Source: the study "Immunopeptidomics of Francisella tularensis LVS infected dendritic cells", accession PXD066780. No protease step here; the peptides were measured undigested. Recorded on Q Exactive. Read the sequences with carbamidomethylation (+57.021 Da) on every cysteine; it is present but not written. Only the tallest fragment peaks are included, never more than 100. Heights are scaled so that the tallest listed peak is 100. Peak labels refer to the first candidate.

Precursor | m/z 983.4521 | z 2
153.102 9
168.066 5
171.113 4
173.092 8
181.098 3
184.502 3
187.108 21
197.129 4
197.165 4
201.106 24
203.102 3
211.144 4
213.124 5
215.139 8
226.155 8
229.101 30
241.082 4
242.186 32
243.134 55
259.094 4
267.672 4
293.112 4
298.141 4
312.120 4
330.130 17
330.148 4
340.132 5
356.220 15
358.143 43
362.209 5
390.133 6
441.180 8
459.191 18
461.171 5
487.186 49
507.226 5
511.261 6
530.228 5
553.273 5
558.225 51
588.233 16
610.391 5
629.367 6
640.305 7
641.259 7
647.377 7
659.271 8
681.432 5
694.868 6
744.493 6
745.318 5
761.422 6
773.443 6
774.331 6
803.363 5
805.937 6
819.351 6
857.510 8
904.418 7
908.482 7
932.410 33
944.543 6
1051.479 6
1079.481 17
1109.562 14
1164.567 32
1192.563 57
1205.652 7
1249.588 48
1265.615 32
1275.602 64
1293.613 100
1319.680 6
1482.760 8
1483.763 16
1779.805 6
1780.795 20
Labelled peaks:
187.108	y2
774.331	y7
511.261	b5
640.305	b6
803.363	b7
932.410	b8
1079.481	b9
1192.563	b10
1293.613	b11
1779.805	b15
298.141	y3-H2O
558.225	y5-H2O
1275.602	b11-H2O
904.418	a8
1051.479	a9
1164.567	a10
1265.615	a11
312.120	internal-AEE-H2O
330.130	internal-AEE
330.148	internal-TPM
340.132	internal-PME-H2O
358.143	internal-PME
362.209	internal-FLT
390.133	internal-MEE
459.191	internal-TPME
461.171	internal-MEEA
487.186	internal-PMEE
Possible peptides:
1. GPRAEEYEFLTPMEEAP | firm, 99%
Modifications: none
Formula: C87H128N20O30S
Bonds covered: 8 of 16
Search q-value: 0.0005
Organism: Mus musculus
Precursor neutral mass: 1964.890 Da